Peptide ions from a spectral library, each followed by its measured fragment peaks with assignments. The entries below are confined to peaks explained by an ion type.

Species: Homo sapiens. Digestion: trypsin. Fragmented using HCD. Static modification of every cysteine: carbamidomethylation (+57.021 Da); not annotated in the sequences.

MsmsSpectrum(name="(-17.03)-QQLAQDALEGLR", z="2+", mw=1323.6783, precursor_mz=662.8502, data=[(175.119, 0.49, "y(1)"), (240.098, 0.19, "b(2)"), (325.186, 0.17, "a(3)"), (345.225, 0.45, "y(3)"), (353.182, 1.00, "b(3)"), (424.221, 0.21, "b(4)"), (474.267, 0.40, "y(4)"), (587.353, 0.22, "y(5)"), (653.840, 0.58, "precursor-H2O^2"), (658.390, 0.79, "y(6)"), (773.420, 0.70, "y(7)"), (901.464, 0.72, "y(8)"), (972.507, 0.50, "y(9)"), (1085.591, 0.19, "y(10)")])
Confidence in the match: 0.90